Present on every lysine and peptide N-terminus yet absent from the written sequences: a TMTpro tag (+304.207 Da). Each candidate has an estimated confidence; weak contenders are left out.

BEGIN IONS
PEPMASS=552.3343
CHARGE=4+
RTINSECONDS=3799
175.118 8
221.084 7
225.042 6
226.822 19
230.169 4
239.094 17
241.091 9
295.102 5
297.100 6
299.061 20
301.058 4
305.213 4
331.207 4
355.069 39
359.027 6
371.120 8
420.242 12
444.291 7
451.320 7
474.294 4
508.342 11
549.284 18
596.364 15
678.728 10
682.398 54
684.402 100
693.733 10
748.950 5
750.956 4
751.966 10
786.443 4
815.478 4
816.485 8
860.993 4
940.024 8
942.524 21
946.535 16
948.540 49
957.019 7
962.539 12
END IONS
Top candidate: DELRGLKENVIVGR (90%)
Modifications: only the fixed ones
Formula: C84[13C]14H170N24[15N]4O28
Mass error: -0.4 ppm
Matched intensity: 13%
Cleavages seen: 6 of 13
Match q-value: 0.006
Measured neutral mass: 2205.308 Da
Fragment assignments: {"175.118": "y1", "305.213": "tag ion", "331.207": "y3", "420.242": "b1", "444.291": "y4", "474.294": "b7 3+", "549.284": "b2", "596.364": "y13 3+", "786.443": "y7"}

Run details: The peptides result from digestion with trypsin. The experiment used Orbitrap Fusion Lumos as its mass spectrometer.